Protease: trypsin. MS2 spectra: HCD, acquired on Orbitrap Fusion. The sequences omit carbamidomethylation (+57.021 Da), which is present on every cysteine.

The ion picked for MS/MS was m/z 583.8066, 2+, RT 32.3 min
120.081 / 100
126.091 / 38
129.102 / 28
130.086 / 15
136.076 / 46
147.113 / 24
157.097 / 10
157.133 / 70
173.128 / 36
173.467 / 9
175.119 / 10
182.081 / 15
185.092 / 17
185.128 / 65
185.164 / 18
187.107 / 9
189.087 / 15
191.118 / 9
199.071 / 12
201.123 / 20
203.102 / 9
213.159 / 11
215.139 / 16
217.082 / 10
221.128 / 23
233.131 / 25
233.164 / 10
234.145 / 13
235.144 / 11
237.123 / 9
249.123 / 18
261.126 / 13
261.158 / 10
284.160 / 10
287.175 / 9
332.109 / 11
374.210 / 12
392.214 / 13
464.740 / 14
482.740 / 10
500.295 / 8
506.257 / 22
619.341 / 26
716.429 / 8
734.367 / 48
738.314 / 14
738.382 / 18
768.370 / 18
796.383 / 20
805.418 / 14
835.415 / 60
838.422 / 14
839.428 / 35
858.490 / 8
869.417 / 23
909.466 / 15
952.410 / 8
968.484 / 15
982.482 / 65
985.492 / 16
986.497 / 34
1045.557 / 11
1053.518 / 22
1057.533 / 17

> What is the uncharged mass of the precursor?
Neutral mass: 1165.599 Da; formula: (m/z − 1.00728) × 2.

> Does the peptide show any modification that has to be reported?
No modification to report.

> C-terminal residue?
Lysine, written K.

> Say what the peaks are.
imm. F	120.08
a2	157.13
y9	982.48
b2	185.13
y8	835.42
y7	734.37
y1-H2O	129.10
y6	619.34
y1	147.11
FT-CO internal	221.13
y5	506.26
y10	1053.52
FT internal	249.12
TS internal	189.09
y1-NH3	130.09
y4	392.21
y2	234.15
TD-H2O internal	199.07
TD internal	217.08
y9-H2O^2+	482.74

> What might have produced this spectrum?
LAFTDINGTSK - 0.99